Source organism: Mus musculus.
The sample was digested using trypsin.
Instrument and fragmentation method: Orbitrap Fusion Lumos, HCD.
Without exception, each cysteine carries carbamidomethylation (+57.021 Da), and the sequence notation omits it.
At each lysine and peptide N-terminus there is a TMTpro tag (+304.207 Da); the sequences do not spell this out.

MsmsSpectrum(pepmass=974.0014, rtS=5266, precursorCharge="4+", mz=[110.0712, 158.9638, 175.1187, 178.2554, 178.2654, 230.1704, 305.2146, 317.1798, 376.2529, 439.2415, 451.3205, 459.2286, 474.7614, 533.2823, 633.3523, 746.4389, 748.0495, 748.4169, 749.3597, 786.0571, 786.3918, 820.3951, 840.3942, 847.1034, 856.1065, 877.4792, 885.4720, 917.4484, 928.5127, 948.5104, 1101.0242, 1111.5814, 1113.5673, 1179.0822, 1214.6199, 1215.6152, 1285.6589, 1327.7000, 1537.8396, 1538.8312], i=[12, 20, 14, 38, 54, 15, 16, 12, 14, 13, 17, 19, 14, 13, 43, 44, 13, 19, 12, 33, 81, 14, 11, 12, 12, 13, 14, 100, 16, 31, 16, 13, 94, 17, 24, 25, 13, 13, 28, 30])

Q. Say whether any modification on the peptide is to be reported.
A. No modifications to list.

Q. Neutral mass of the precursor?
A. That works out to 3891.976 Da: (m/z − 1.00728) × 4.

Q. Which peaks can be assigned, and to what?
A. y1 +R = 175.1187 | y4 +NPF = 533.2823 | y6 +SE = 749.3597 | y7 +A = 820.3951 | y8 +P = 917.4484 | y8^2 = 459.2286 | y10 +PV = 1113.5673 | y11 +T = 1214.6199 | y12 +L = 1327.7000 | y14 +PL = 1537.8396 | b1 +A = 376.2529 | b4 +AAD = 633.3523 | b5 +L = 746.4389 | b6 +M = 877.4792 | b7 +A = 948.5104 | b8 +Y = 1111.5814 | b13^2 = 840.3942 | b16^3 +KED = 786.0571 | b18^3 +PL = 856.1065 | AKED internal = 748.4169 | Imm-H = 110.0712 | whole tag = 305.2146 | b16^3 M+1 = 786.3918 | y11 M+1 = 1215.6152 | y14 M+1 = 1538.8312

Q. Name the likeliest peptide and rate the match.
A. AAADLMAYCEAHAKEDPLLTPVPASENPFR
Chance of being right: 0.99